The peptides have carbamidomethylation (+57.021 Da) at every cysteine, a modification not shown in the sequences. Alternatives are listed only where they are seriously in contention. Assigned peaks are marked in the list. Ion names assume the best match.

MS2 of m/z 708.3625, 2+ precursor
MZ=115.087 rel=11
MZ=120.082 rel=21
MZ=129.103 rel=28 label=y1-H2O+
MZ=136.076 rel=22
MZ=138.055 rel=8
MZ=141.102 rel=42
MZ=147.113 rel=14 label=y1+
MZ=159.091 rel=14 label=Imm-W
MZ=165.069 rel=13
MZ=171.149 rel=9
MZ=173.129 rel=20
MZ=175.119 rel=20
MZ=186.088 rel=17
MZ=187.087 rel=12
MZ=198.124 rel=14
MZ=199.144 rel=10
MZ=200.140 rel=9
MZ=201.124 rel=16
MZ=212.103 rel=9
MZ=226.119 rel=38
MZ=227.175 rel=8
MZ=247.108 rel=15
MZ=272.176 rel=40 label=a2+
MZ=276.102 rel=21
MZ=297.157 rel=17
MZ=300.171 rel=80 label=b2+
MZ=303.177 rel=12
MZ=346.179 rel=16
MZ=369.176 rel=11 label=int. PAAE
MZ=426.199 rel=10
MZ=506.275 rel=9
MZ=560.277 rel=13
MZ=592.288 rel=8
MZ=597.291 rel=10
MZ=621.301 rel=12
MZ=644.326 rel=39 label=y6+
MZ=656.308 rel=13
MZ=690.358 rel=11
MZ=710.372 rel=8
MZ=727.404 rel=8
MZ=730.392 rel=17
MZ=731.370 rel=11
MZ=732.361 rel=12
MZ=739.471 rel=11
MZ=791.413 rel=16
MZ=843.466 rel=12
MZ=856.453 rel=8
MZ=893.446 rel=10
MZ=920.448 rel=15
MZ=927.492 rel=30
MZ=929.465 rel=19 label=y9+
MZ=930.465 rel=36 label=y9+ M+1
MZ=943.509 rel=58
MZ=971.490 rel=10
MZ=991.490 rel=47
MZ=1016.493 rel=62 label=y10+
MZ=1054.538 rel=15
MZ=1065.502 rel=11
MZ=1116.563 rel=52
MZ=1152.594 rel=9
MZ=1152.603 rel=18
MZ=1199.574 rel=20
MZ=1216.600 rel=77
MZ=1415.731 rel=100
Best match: LWVSPTSPAAEEK with an M+1 precursor (prob. 0.85)
Explained intensity: 25% | Precursor neutral mass: 1414.710 Da (M+1 peak) | Order not fixed by the main ion series: L1-W2, P5-S7, P8-E12

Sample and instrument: Sample source (organism): Sordaria macrospora. Recorded for this sample: material: mycelium; medium: biomalt maize medium (BMM), liquid; time: 3 days growth; extract: anti-TagRFP-T pulldown, in-gel tryptic digest. The protease used was trypsin. The data come from Q Exactive HF. The peak lists were processed by MaxQuant, which moves fragments of known charge to their 1+ m/z.